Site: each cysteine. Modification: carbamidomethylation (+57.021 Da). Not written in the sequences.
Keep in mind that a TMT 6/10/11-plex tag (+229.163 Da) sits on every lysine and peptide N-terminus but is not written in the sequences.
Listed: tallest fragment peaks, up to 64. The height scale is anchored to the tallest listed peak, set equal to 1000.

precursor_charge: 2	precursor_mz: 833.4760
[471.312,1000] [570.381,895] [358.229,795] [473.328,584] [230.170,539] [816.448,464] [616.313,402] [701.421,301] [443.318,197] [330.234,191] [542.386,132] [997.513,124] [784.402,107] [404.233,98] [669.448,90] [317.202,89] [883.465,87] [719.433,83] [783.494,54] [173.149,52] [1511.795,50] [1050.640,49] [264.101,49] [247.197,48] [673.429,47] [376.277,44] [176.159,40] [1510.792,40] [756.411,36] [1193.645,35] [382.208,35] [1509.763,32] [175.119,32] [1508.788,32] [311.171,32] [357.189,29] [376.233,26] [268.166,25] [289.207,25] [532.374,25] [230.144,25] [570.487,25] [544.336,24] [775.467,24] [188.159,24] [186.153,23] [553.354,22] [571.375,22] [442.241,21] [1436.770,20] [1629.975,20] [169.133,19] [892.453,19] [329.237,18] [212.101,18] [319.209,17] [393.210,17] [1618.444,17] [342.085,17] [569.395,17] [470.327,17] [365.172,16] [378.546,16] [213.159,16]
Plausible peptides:
1. SSPDPAVNPVPK 0.70
2. SSPDPAVNVPPK 0.20
The order of two neighbouring residues is in doubt.
Observed mass: 1664.937 Da
Interpreted peaks for the leading candidate: 376.277 = y1 | 473.328 = y2 | 669.448 = y4 | 783.494 = y5 | 1050.640 = y8 | 317.202 = b1 | 404.233 = b2 | 616.313 = b4 | 784.402 = b6 | 883.465 = b7 | 997.513 = b8 | 1193.645 = b10 | 289.207 = a1 | 756.411 = a6 | 268.166 = internal-PAV | 311.171 = internal-VNP | 382.208 = internal-PAVN | 230.170 = whole tag

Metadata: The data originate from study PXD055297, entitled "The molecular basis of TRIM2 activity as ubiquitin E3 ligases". Organisms in this study: Homo sapiens and Mus musculus. Conditions of this sample: method: TMT isobaric labelling, high pH reversed-phase fractionation, nanoLC-MS/MS DDA; fraction: fraction 10. Proteins were subjected to digestion with trypsin. Fragmentation: HCD.